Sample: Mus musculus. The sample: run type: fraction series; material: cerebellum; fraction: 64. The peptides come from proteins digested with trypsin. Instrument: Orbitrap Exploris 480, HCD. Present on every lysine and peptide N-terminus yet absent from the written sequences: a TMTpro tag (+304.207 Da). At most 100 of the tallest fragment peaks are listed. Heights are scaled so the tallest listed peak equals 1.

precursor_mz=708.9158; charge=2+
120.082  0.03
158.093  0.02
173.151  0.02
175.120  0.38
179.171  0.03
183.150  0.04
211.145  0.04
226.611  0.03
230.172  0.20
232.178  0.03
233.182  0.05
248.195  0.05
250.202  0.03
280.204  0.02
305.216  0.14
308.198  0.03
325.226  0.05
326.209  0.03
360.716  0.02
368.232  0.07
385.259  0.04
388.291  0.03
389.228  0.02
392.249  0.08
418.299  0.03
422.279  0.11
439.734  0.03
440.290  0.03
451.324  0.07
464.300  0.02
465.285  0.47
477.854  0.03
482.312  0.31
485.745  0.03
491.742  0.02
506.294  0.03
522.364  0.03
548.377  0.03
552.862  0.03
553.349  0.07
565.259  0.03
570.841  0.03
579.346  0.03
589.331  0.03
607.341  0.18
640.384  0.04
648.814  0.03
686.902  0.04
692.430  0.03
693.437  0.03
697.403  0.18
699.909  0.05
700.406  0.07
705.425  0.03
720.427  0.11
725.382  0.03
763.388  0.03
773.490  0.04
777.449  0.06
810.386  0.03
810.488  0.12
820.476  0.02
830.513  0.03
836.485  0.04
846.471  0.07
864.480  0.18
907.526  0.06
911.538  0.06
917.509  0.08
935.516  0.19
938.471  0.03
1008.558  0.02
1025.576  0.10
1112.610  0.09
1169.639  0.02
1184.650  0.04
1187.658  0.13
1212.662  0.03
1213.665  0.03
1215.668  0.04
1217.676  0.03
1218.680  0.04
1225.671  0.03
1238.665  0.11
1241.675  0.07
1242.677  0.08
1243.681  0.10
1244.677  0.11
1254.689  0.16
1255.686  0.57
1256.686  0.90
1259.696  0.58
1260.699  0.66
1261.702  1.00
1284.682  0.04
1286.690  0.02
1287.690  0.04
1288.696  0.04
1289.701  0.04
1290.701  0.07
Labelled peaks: 175.12 y1 | 385.26 y3 | 482.31 y4 | 553.35 y5 | 640.38 y6 | 697.40 y7 | 810.49 y8 | 911.54 y9 | 1025.58 y10 | 392.25 b1 | 506.29 b2 | 607.34 b3 | 720.43 b4 | 777.45 b5 | 864.48 b6 | 935.52 b7 | 158.09 y1-NH3 | 368.23 y3-NH3 | 464.30 y4-H2O | 465.29 y4-NH3 | 1008.56 y10-NH3 | 589.33 b3-H2O | 846.47 b6-H2O | 917.51 b7-H2O | 579.35 a3 | 692.43 a4 | 836.49 a6 | 907.53 a7 | 699.91 precursor-H2O(2+) | 700.41 precursor-NH3(2+) | 308.20 int(PPL) | 305.22 intact tag
Possible sequences:
#1 SNTIGSAPPLR (almost certain, 99%)
Mods: only the fixed ones | Molecular formula: C55[13C]7H106N16[15N]2O19 | Calculated mass: 1415.8057 Da | Mass error: +8.0 ppm | Bonds covered: 9 of 10 | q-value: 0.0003 | Protein: Voltage-dependent R-type calcium channel subunit alpha-1E (Cacna1e, Q61290) | Protein's organism: Mus musculus | Observed mass: 1415.817 Da | Order not fixed by the main ion series: P9-L10